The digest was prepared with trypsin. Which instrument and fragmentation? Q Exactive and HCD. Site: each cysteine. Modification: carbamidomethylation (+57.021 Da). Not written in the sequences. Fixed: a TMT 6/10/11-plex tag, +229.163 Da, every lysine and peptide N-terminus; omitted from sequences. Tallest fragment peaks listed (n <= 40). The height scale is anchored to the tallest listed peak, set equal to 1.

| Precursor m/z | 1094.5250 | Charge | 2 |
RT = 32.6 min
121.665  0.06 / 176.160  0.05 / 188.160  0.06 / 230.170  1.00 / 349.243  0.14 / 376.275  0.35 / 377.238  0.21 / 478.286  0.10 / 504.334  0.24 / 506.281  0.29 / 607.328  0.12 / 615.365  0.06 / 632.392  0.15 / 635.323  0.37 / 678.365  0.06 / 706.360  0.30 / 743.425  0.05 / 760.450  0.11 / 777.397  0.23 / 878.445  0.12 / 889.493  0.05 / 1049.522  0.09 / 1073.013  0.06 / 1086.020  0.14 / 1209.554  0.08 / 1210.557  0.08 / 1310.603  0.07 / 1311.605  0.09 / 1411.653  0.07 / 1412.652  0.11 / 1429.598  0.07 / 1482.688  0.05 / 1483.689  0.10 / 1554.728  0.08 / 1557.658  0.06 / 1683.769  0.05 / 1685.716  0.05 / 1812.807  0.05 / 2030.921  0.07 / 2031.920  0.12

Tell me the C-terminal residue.
Lysine, written K.

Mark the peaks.
y1 +K = 376.275, y2 +Q = 504.334, y3 +Q = 632.392, y4 +Q = 760.450, y5 +E = 889.493, y6 +C = 1049.522, y7 +C = 1209.554, y8 +T = 1310.603, y9 +T = 1411.653, y10 +A = 1482.688, b1 +F = 377.238, b2 +E = 506.281, b3 +E = 635.323, b4 +A = 706.360, b5 +A = 777.397, b6 +T = 878.445, y3-NH3 = 615.365, y4-NH3 = 743.425, a1 = 349.243, a2 = 478.286, a3 = 607.328, a4 = 678.365, precursor-NH3²⁺ = 1086.020, tag ion = 230.170, y7+i = 1210.557, y8+i = 1311.605, y9+i = 1412.652

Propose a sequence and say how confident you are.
{"FEEAATTCCEQQQK": "99%"}

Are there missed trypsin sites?
Zero missed sites.

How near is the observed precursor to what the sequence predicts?
Against the calculated m/z of 1094.5244, the error is +0.6 ppm.

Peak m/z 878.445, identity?
The signal at m/z 878.445 corresponds to b6, namely the first 6 residues (FEEAAT), charge 1+.